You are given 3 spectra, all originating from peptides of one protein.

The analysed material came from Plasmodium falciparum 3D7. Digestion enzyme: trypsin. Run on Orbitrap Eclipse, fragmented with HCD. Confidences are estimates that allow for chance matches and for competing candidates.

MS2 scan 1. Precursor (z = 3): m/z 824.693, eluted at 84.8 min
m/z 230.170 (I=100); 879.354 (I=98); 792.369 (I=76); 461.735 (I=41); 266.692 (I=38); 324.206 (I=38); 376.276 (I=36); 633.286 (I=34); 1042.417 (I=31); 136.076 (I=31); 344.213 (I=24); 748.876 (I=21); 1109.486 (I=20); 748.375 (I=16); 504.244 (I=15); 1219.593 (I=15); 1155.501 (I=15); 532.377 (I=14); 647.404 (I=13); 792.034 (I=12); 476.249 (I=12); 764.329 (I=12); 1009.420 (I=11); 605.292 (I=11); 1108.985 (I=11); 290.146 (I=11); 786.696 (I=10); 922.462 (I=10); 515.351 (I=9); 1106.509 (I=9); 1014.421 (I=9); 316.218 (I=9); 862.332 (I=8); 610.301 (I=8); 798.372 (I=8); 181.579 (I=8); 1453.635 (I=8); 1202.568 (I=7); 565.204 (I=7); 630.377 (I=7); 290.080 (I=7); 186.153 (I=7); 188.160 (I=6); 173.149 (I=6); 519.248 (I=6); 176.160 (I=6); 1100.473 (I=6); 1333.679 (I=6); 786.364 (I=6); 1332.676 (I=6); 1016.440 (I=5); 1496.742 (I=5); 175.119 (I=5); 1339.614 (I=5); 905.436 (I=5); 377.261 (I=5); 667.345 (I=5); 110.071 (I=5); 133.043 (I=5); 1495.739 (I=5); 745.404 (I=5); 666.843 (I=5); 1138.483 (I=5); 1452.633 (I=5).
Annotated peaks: 376.276 -> y1 | 532.377 -> y2 | 266.692 -> y2(2+) | 647.404 -> y3 | 324.206 -> y3(2+) | 922.462 -> y5 | 461.735 -> y5(2+) | 519.248 -> y6(2+) | 344.213 -> b1 | 504.244 -> b2 | 633.286 -> b3 | 764.329 -> b4 | 879.354 -> b5 | 1042.417 -> b6 | 1155.501 -> b7 | 515.351 -> y2-17 | 630.377 -> y3-17 | 745.404 -> y4-17 | 905.436 -> y5-17 | 1106.509 -> y7-98 | 1219.593 -> y8-98 | 610.301 -> y8-98(2+) | 1332.676 -> y9-98 | 666.843 -> y9-98(2+) | 1495.739 -> y10-98 | 748.375 -> y10-98(2+) | 862.332 -> b5-17 | 1138.483 -> b7-17 | 1452.633 -> b10-98 | 316.218 -> a1 | 476.249 -> a2 | 605.292 -> a3 | 1014.421 -> a6 | 792.034 -> prec-98(3+) | 290.080 -> internal-C(cam)E | 133.043 -> imm C(cam) | 136.076 -> imm Y | 230.170 -> intact tag | 667.345 -> y9-98(2+) M+1 | 748.876 -> y10-98(2+) M+1 | 1333.679 -> y9-98 M+1 | 1453.635 -> b10-98 M+1 | 1496.742 -> y10-98 M+1
Best hit: (tmt)-NC(cam)EMDYLLS(ph)DC(cam)DDRK(tmt) - almost certain, 99%

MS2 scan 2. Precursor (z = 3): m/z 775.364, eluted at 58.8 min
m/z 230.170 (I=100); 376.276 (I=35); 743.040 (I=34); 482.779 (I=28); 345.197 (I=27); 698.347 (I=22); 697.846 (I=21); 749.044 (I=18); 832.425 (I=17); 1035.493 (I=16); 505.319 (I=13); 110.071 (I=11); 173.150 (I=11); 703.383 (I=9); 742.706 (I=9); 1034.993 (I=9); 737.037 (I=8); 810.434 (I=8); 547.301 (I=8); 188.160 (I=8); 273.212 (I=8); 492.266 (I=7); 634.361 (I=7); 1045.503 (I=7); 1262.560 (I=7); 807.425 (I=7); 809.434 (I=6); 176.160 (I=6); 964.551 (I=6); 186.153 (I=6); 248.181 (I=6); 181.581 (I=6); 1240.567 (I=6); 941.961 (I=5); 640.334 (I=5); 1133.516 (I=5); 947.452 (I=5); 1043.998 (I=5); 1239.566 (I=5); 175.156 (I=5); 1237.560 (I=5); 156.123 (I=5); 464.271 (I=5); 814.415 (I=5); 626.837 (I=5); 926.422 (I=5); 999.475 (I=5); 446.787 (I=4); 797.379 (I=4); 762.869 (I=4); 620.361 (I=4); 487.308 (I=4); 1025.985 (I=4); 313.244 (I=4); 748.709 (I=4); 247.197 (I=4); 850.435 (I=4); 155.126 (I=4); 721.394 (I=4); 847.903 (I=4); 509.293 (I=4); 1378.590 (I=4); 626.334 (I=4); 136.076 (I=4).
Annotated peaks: 376.276 -> y1 | 505.319 -> y2 | 634.361 -> y3 | 345.197 -> b1 | 492.266 -> b2 | 964.551 -> b4 | 482.779 -> b4(2+) | 547.301 -> b5(2+) | 640.334 -> b7(2+) | 697.846 -> b8(2+) | 487.308 -> y2-18 | 703.383 -> y4-98 | 832.425 -> y5-98 | 947.452 -> y6-98 | 1133.516 -> y8-98 | 1262.560 -> y9-98 | 464.271 -> a2 | 742.706 -> prec-98(3+) | 620.361 -> internal-FK(tmt)D | 230.170 -> intact tag | 698.347 -> b8(2+) M+1
Best hit: (tmt)-DFK(tmt)DEGEDES(ph)EEK(tmt) - almost certain, 99%

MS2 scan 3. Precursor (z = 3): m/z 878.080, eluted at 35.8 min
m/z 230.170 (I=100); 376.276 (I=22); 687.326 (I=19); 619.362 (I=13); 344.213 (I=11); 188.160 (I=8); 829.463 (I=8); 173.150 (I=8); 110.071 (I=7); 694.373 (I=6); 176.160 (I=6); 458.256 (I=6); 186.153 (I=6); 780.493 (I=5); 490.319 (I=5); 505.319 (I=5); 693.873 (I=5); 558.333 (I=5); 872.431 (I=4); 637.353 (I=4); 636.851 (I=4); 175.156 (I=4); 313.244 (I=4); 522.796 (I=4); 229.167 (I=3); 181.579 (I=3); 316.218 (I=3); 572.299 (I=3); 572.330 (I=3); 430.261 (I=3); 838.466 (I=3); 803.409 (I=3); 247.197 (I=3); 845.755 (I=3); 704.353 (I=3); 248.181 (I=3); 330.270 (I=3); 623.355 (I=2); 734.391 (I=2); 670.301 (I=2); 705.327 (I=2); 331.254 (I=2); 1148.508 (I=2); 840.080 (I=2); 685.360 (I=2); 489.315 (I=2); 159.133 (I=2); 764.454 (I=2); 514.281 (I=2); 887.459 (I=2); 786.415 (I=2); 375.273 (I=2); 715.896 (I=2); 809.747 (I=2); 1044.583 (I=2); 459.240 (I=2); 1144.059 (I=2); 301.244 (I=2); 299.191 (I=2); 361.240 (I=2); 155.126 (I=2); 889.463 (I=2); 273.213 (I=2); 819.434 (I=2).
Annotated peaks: 376.276 -> y1 | 505.319 -> y2 | 619.362 -> y3 | 734.391 -> y4 | 344.213 -> b1 | 458.256 -> b2 | 572.299 -> b3 | 687.326 -> b4 | 1044.583 -> b5 | 522.796 -> b5(2+) | 572.330 -> b6(2+) | 636.851 -> b7(2+) | 693.873 -> b8(2+) | 786.415 -> b10(2+) | 803.409 -> y5-98 | 670.301 -> b4-17 | 514.281 -> b5-17(2+) | 685.360 -> b8-17(2+) | 316.218 -> a1 | 430.261 -> a2 | 230.170 -> intact tag | 637.353 -> b7(2+) M+1 | 694.373 -> b8(2+) M+1
Best hit: (tmt)-NNNDK(tmt)VENANC(cam)S(ph)DNEK(tmt) - almost certain, 99%

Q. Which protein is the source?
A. Ribosome quality control complex subunit 2 (PF3D7_1202600, A0A144A0J9).